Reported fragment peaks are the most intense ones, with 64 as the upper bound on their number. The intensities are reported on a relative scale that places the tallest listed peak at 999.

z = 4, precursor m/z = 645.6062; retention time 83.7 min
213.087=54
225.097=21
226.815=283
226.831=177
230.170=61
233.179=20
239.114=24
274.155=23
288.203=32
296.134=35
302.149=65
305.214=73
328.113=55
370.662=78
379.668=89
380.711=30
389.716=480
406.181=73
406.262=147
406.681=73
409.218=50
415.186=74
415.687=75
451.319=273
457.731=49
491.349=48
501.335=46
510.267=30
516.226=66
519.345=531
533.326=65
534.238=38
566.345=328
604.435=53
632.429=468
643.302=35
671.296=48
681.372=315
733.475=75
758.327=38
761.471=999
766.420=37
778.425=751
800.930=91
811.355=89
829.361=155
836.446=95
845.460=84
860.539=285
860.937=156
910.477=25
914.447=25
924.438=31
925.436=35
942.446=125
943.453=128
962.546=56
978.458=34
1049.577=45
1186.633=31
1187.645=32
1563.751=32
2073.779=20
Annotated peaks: y1 at 451.319 | y2 at 566.345 | y3 at 681.372 | y4 at 778.425 | y4^2 at 389.716 | y6 at 962.546 | y7 at 1049.577 | y8 at 1186.633 | b1 at 406.262 | b2 at 519.345 | b3 at 632.429 | b4 at 761.471 | b5 at 860.539 | y4-18^2 at 380.711 | b2-18 at 501.335 | a2 at 491.349 | a3 at 604.435 | a4 at 733.475 | int(PD) at 213.087 | int(HS) at 225.097 | int(TH) at 239.114 | int(HSA) at 296.134 | int(PGF) at 302.149 | int(PDD) at 328.113 | int(HSAI) at 409.218 | int(PGFMT) at 534.238 | int(PGFMTH) at 671.296 | whole tag at 305.214 | y8 iso1 at 1187.645
Top candidate: [+304.2071]-TLIEVPGFMTHSAIPDDK[+304.2071]
ID confidence: firm
Chemical formula: C104[13C]14H189N23[15N]4O34S | Calculated monoisotopic mass: 2578.3962 Da | Precursor mass error: -0.2 ppm | Bonds covered: 12 of 17 | Source protein: Cys/Met metabolism lyase (PLP-dependent) (Bd1386, Q6MN74) | Residues: 375-392 | Precursor neutral mass: 2578.396 Da | Residues the ladder does not order: P6-T10, A13-I14

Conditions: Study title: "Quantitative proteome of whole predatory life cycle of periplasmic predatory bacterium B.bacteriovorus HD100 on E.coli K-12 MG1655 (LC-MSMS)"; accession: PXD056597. The analysed material came from Bdellovibrio bacteriovorus HD100. Sample details: strain: HD100 and K-12 MG1655; material: cell pellet; genotype: wild type; medium: Ca/HEPES buffer. The proteins had been digested by trypsin. Acquisition instrument: Orbitrap Fusion Lumos.